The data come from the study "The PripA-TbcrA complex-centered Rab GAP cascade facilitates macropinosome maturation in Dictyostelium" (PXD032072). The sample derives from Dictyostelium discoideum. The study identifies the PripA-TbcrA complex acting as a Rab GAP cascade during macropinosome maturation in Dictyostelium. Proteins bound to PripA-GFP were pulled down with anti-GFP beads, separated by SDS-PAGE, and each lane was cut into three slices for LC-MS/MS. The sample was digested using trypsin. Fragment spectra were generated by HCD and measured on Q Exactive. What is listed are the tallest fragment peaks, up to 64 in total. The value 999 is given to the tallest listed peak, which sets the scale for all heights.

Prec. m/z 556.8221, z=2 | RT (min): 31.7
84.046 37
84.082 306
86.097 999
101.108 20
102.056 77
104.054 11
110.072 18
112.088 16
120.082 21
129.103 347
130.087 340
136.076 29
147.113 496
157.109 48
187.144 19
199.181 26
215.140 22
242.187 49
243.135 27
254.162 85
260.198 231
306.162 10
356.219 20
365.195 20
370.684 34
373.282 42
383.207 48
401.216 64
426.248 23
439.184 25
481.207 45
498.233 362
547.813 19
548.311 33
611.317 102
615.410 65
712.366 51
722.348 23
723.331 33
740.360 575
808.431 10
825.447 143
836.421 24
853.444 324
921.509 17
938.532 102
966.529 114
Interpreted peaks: 147.113 (y1); 260.198 (y2); 373.282 (y3); 615.410 (y5); 254.162 (b2); 383.207 (b3); 498.233 (b4); 611.317 (b5); 306.162 (b5++); 740.360 (b6); 370.684 (b6++); 853.444 (b7); 966.529 (b8); 129.103 (y1-H2O); 130.087 (y1-NH3); 242.187 (y2-H2O); 365.195 (b3-H2O); 481.207 (b4-NH3); 722.348 (b6-H2O); 723.331 (b6-NH3); 836.421 (b7-NH3); 712.366 (a6); 825.447 (a7); 938.532 (a8); 547.813 (parent-H2O++); 548.311 (parent-NH3++); 215.140 (internal-LE-CO); 243.135 (internal-LE); 356.219 (internal-LEI); 84.046 (E-H2O immonium); 84.082 (K-NH3 immonium); 86.097 (L/I immonium); 101.108 (K immonium); 102.056 (E immonium); 112.088 (R-NH3 immonium)
Best hit: RPEN(deam)LEILK (99%)
Elemental formula: C49H85N13O16; Monoisotopic mass: 1111.6237 Da; Precursor mass error: +5.3 ppm; Bond coverage: 7 of 8; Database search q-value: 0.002; Organism: Dictyostelium discoideum; Neutral mass: 1111.630 Da; Order not fixed by the main ion series: R1-P2